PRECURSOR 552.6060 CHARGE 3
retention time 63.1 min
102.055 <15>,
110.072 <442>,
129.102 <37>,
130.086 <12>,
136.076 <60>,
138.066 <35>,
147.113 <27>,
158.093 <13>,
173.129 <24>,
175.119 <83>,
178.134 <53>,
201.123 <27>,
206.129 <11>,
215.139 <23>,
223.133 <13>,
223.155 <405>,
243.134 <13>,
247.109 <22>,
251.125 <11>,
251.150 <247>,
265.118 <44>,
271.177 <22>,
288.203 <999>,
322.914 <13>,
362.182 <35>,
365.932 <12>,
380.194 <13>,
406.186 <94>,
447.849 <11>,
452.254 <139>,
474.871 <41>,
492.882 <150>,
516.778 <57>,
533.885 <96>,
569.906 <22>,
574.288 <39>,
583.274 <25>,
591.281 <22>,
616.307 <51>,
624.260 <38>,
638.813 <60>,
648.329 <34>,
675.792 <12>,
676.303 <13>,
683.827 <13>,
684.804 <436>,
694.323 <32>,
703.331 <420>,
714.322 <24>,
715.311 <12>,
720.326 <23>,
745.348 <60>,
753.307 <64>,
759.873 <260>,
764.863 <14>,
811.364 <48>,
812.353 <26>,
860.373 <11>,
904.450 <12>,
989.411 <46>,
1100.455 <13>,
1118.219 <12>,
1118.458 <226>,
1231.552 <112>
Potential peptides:
#1 HIEEDEVRSSADLR	0.99
Formula: C67H110N22O27
Precursor error: +3.1 ppm
Bond coverage: 9 of 13
From protein: Syntaxin-3 (STX3, Q13277)
Protein positions: 101-114
Taxon: Homo sapiens
Neutral mass: 1654.796 Da
Order not fixed by the main ion series: V7-R8, S9-D12
Peak labels:
102.055 <15> immonium E,
110.072 <442> immonium H,
129.102 <37> ?,
130.086 <12> ?,
136.076 <60> ?,
138.066 <35> ?,
147.113 <27> ?,
158.093 <13> y1-NH3,
173.129 <24> ?,
175.119 <83> y1,
178.134 <53> ?,
201.123 <27> ?,
206.129 <11> ?,
215.139 <23> int(IE-CO),
223.133 <13> ?,
223.155 <405> a2,
243.134 <13> int(IE),
247.109 <22> ?,
251.125 <11> ?,
251.150 <247> b2,
265.118 <44> ?,
271.177 <22> y2-NH3,
288.203 <999> y2,
322.914 <13> ?,
362.182 <35> b3-H2O,
365.932 <12> ?,
380.194 <13> b3,
406.186 <94> ?,
447.849 <11> ?,
452.254 <139> y8^2+,
474.871 <41> ?,
492.882 <150> ?,
516.778 <57> y9^2+,
533.885 <96> ?,
569.906 <22> ?,
574.288 <39> y10^2+,
583.274 <25> ?,
591.281 <22> ?,
616.307 <51> ?,
624.260 <38> b5,
638.813 <60> y11^2+,
648.329 <34> y6,
675.792 <12> ?,
676.303 <13> ?,
683.827 <13> ?,
684.804 <436> b12^2+,
694.323 <32> y12-H2O^2+,
703.331 <420> y12^2+,
714.322 <24> ?,
715.311 <12> ?,
720.326 <23> ?,
745.348 <60> ?,
753.307 <64> b6,
759.873 <260> y13^2+,
764.863 <14> ?,
811.364 <48> ?,
812.353 <26> ?,
860.373 <11> ?,
904.450 <12> ?,
989.411 <46> ?,
1100.455 <13> ?,
1118.219 <12> ?,
1118.458 <226> ?,
1231.552 <112> ?

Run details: Origin (species): Homo sapiens. Conditions of this sample: material: colorectal tissue, microdissected cells (FFPE); clinical group: cancer. Digestion enzyme: trypsin. Ion dissociation was performed by HCD.